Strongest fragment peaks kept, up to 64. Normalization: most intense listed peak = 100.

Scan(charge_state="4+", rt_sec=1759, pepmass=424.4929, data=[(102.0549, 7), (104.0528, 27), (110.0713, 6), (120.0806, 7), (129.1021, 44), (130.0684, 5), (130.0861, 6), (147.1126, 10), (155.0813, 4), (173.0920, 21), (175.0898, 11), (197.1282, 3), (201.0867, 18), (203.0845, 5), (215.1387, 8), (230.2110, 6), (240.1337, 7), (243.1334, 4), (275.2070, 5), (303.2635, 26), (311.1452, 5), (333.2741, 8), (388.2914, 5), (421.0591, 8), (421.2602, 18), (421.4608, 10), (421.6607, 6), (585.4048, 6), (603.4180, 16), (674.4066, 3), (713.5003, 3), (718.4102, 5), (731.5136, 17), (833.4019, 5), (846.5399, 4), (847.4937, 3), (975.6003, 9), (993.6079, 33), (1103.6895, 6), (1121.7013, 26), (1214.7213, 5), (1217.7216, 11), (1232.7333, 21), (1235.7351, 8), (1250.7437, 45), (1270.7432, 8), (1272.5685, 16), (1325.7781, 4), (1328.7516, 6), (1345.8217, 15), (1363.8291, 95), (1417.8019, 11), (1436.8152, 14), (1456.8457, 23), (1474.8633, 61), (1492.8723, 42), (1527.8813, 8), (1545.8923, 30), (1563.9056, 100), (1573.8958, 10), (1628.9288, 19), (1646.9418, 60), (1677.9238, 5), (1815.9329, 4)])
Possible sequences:
1. MAEIEKFDKSKLKK	confident
Elemental formula: C76H131N19O22S; Intensity explained: 68%; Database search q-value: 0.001; Residues the ladder does not order: S10-K11
Peak annotations:
* 147.1126 = y1
* 275.2070 = y2
* 388.2914 = y3
* 603.4180 = y5
* 731.5136 = y6
* 846.5399 = y7
* 993.6079 = y8
* 1121.7013 = y9
* 1250.7437 = y10
* 1363.8291 = y11
* 1492.8723 = y12
* 1563.9056 = y13
* 203.0845 = b2
* 129.1021 = y1-18
* 130.0861 = y1-17
* 585.4048 = y5-18
* 713.5003 = y6-18
* 975.6003 = y8-18
* 1103.6895 = y9-18
* 1232.7333 = y10-18
* 1345.8217 = y11-18
* 1474.8633 = y12-18
* 1545.8923 = y13-18
* 175.0898 = a2
* 173.0920 = AE-28 internal
* 201.0867 = AE internal
* 215.1387 = EI-28 internal
* 243.1334 = EI internal
* 102.0549 = Imm-E
* 104.0528 = Imm-M
* 120.0806 = Imm-F

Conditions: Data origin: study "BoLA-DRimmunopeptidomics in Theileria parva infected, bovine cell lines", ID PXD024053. Sample species: Bos taurus. The peptides under study were measured in the absence of a protease digestion step.